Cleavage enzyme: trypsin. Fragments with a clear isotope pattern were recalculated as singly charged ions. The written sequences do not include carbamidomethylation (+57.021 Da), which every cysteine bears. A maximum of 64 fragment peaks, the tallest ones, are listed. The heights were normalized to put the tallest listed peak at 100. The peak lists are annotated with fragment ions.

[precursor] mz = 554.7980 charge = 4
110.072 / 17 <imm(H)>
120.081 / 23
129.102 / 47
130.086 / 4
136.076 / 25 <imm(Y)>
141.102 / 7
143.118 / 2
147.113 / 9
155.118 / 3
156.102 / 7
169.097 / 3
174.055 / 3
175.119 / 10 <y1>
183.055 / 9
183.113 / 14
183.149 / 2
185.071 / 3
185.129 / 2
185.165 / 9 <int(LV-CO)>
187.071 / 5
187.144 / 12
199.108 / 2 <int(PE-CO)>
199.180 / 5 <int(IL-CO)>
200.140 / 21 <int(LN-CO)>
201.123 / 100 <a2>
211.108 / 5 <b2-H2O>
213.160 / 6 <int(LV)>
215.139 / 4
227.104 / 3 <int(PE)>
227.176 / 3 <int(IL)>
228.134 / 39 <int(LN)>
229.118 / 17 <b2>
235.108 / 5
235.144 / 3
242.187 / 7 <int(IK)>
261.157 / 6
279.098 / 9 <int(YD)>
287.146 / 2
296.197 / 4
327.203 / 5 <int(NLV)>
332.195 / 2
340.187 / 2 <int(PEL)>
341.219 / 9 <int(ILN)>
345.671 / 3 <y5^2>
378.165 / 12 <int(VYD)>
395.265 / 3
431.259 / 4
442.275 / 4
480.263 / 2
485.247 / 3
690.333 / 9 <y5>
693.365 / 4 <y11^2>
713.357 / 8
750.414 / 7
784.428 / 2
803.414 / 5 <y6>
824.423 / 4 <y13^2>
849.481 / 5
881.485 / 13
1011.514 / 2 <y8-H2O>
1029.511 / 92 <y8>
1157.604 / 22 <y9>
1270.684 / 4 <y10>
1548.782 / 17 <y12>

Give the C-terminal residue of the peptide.
Arginine, R.

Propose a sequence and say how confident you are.
DILNLVYDIKPELHTNYR - very strong

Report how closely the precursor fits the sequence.
From the calculated m/z, 554.7982, an error of -0.4 ppm follows.